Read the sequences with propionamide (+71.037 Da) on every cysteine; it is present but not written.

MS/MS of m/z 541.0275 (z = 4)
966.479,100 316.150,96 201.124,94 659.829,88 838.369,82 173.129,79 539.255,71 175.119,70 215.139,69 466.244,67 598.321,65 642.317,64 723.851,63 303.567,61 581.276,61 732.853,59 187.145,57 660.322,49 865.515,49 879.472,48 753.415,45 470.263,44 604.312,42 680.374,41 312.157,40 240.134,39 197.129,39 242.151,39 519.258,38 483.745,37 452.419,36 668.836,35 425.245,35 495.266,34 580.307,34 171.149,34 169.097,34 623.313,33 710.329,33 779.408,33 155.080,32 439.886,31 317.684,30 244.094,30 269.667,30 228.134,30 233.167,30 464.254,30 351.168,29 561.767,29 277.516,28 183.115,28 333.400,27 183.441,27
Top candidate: QLLDQVEQIQKEQDYQR
Confidence: secure, 99%
Next best: none in contention
Molecular formula: C92H149N27O33
Intensity explained: 36%
Peaks accounted for: 175.12 is y(1) | 466.24 is y(3) | 581.28 is y(4) | 838.37 is y(6) | 966.48 is y(7) | 604.31 is y(9) 2+ | 732.85 is y(11) 2+ | 242.15 is b(2) | 470.26 is b(4) | 598.32 is b(5) | 539.26 is y(8)-NH3 2+ | 659.83 is y(10)-NH3 2+ | 723.85 is y(11)-H2O 2+ | 580.31 is b(5)-H2O | 680.37 is b(6)-NH3

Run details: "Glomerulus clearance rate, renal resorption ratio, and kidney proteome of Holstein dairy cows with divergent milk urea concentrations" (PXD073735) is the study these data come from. This sample is of Bos taurus origin. The sample: strain: German Holstein; material: kidney cortex and medulla; medium: total mixed ration, 15% crude protein. Digested with trypsin. Acquisition instrument: Q Exactive HF.